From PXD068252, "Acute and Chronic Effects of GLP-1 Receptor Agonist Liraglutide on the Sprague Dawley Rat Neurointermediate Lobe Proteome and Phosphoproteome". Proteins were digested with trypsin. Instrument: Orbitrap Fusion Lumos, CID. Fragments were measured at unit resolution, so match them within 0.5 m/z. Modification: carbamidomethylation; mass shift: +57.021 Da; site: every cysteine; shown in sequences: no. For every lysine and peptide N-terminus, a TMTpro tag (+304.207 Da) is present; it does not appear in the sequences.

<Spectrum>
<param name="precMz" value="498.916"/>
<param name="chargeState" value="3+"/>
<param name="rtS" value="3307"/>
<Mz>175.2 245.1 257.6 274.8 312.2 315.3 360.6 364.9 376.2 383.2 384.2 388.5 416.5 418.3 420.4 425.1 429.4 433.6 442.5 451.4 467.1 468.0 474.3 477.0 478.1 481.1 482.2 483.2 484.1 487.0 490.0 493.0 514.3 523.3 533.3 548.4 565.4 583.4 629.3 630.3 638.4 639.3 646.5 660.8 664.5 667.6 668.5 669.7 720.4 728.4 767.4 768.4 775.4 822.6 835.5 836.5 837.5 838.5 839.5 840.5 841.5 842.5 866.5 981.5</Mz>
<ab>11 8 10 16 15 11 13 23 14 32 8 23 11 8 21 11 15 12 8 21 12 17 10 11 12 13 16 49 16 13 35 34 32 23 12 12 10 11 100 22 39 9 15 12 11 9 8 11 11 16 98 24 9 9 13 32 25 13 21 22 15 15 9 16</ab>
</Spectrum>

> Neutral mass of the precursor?
It comes to 1493.726 Da, via (m/z − 1.00728) × 3.

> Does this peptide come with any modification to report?
No modifications to list.

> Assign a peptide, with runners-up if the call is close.
AFDEVDMAHR - confident, 99%

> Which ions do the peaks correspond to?
175.2 -> y1, 257.6 -> y4(2+), 312.2 -> y2, 315.3 -> y5(2+), 364.9 -> y6(2+), 376.2 -> b1, 383.2 -> y3, 384.2 -> y3 M+1, 429.4 -> y7(2+), 487.0 -> y8(2+), 493.0 -> p-H2O(3+), 514.3 -> y4, 523.3 -> b2, 583.4 -> b8-H2O(2+), 629.3 -> y5, 630.3 -> y5 M+1, 638.4 -> b3, 639.3 -> b3 M+1, 660.8 -> b9(2+), 728.4 -> y6, 767.4 -> b4, 768.4 -> b4 M+1, 866.5 -> b5, 981.5 -> b6

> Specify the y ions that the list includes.
y1, y2, y3, y4, y5, y6, y7 and y8.

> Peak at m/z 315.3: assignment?
Ion: y5(2+). m/z: 315.3. Corresponds to the last 5 residues (DMAHR), charge 2+.

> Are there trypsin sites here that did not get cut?
It has none.

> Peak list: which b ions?
b1, b2, b3, b4, b5, b6 and b9.